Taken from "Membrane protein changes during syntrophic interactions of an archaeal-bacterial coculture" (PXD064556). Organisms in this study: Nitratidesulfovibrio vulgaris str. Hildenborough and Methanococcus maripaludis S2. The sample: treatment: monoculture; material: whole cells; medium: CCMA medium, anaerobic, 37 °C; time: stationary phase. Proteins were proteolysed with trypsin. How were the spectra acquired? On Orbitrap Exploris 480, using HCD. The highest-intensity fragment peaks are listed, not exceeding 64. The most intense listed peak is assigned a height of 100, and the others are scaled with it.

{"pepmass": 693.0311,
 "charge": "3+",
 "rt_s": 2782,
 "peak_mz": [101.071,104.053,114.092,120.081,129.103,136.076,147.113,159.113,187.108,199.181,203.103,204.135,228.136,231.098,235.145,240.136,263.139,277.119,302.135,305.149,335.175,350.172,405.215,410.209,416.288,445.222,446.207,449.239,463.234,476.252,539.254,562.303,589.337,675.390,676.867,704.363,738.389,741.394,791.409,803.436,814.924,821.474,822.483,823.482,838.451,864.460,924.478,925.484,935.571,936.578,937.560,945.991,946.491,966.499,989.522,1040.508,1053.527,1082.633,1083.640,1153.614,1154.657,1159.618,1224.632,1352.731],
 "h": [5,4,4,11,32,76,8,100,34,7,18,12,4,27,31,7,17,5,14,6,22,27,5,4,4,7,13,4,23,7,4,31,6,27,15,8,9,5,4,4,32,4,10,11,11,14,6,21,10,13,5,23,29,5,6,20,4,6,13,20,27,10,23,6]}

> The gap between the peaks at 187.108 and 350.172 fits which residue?
The match is tyrosine (Y): gap 163.064, residue mass 163.063.

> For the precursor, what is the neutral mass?
Neutral mass = 3 × (m/z − 1.00728) = 2076.071 Da.

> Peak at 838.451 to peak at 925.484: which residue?
Measured gap 87.033 versus residue mass 87.032: a match to serine (S).

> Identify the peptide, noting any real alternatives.
SVYVFEKALDSYLVQMGK, 0.99

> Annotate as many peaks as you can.
101.071,imm Q
104.053,imm M
120.081,imm F
129.103,y1-H2O
136.076,imm Y
147.113,y1
159.113,a2
187.108,b2
204.135,y2
228.136,int(VQ)
235.145,int(VY-CO)
263.139,int(VY)
277.119,int(FE)
335.175,y3
350.172,b3
405.215,int(FEK)
410.209,int(YVF)
445.222,y4-H2O
446.207,y4-NH3
449.239,b4
463.234,y4
476.252,int(FEKA)
539.254,int(YVFE)
562.303,y5
675.390,y6
676.867,y12 2+
741.394,y13 2+
814.924,y14 2+
838.451,y7
864.460,y15 2+
924.478,b8
925.484,y8
945.991,y16 2+
946.491,y16 2+ 13C
1040.508,y9
1224.632,y11
1352.731,y12

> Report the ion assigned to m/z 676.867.
Identity of m/z 676.867: y12 2+ - the last 12 residues (KALDSYLVQMGK), charge 2+.

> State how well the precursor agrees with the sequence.
Computed m/z 693.0273, giving +5.4 ppm error.

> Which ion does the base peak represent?
At m/z 159.113 the ion is a2, which denotes the first 2 residues (SV), charge 1+, minus CO.

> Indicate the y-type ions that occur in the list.
y1, y2, y3, y4, y5, y6, y7, y8, y9, y11, y12, y13, y14, y15 and y16.